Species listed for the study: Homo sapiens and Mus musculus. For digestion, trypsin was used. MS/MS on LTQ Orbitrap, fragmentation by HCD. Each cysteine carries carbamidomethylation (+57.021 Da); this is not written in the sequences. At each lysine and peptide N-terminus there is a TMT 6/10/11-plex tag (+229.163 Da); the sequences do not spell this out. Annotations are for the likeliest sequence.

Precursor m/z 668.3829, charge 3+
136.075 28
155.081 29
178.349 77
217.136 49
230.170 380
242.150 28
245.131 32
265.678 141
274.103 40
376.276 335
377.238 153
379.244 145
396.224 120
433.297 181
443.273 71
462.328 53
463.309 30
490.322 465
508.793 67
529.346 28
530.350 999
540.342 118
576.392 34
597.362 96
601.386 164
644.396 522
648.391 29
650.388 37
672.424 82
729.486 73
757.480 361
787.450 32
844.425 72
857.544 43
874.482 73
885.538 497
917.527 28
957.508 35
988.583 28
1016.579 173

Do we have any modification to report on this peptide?
Negative.

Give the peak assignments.
y1 +K (376.276); y2 +G (433.297); y3 +P (530.350); y3(2+) (265.678); y4 +A (601.386); y5 +A (672.424); y6 +D (787.450); y7 +S (874.482); b1 +F (377.238); b2 +I (490.322); b4 +PG (644.396); b5 +L (757.480); b6 +Q (885.538); b7 +M (1016.579); a2 (462.328); a5 (729.486); a6 (857.544); a7 (988.583); int. PG (155.081); int. ML-28 (217.136); int. LQ (242.150); int. ML (245.131); int. SDA (274.103); int. PGLQ (396.224); cleaved tag (230.170)

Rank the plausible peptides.
FIPGLQMLSDAAPGK
Assignment confidence: 99%
Could also be: n/a